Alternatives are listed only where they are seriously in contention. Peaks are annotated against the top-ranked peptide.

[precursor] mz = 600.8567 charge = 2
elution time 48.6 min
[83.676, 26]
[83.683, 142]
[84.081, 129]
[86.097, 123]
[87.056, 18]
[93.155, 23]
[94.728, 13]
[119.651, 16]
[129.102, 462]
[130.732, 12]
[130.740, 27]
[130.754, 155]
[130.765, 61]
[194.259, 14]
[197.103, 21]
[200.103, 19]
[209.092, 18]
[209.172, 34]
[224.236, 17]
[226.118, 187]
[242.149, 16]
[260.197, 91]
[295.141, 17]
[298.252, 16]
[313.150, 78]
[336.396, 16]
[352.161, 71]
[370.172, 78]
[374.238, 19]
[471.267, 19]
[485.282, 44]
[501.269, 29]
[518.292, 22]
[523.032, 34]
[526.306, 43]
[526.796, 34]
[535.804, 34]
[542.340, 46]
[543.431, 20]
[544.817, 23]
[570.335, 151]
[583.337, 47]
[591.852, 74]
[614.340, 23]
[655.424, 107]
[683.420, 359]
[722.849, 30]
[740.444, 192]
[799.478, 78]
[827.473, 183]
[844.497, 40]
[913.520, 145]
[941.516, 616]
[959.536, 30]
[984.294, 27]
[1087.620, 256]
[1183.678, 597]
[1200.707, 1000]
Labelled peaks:
y2 +KL	260.197
y3 +N	374.238
y5 +GS	518.292
b5	471.267
b6 +V	570.335
b7 +I	683.420
b8 +G	740.444
b9 +S	827.473
b10 +N	941.516
y5-17	501.269
b2-17	197.103
b11-18(2+)	526.306
b11-17(2+)	526.796
a6	542.340
a7	655.424
a9	799.478
a10	913.520
precursor-18(2+)	591.852
precursor	1200.707
Imm-K-17	84.081
Imm-L/I	86.097
Imm-N	87.056
Candidate: GRVGTVIGSNKL
Estimated confidence: 0.99
Mods: none; Matched intensity: 56%; Source protein: Poly [ADP-ribose] polymerase 1 (PARP1, P09874); Organism: Homo sapiens; Order not fixed by the main ion series: G1-T5, K11-L12

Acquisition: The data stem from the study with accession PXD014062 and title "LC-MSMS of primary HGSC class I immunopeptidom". Species: Homo sapiens. Recorded for this sample: material: ovarian tumor tissue; clinical group: high-grade serous ovarian carcinoma; extract: MHC class I immunoprecipitated peptides (W6/32). The workflow contained no protease digestion step. MS used: Q Exactive HF.